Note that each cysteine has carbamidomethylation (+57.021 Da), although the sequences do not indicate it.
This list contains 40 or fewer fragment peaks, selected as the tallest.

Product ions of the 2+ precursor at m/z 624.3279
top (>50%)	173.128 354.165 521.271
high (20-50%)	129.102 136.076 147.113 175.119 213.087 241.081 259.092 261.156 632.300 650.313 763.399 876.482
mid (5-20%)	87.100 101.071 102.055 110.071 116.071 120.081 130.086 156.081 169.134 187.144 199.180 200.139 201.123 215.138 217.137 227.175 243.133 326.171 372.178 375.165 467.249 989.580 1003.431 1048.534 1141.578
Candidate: [Acetyl]-TDLLLEPYNK
Chance of being right: 0.75
Observed mass: 1246.641 Da
Ion assignments:
- 147.113: y1 +K
- 261.156: y2 +N
- 521.271: y4 +PY
- 650.313: y5 +E
- 763.399: y6 +L
- 876.482: y7 +L
- 259.092: b2 +[Acetyl]-TD
- 372.178: b3 +L
- 129.102: y1-H2O
- 130.086: y1-NH3
- 632.300: y5-H2O
- 241.081: b2-H2O
- 354.165: b3-H2O
- 467.249: b4-H2O
- 116.071: a1
- 199.180: internal-LL-CO
- 215.138: internal-LE-CO
- 227.175: internal-LL
- 243.133: internal-LE
- 375.165: internal-PYN
- 102.055: immonium E
- 136.076: immonium Y

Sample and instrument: Sample species: Mus musculus. Conditions of this sample: material: whole brain lysate immunoprecipitate; treatment: anti-Gαo IP, GDP; dose: 100 µM nucleotide; extract: gel plug in-gel tryptic digest. Digest: trypsin. Data were collected on Q Exactive Plus.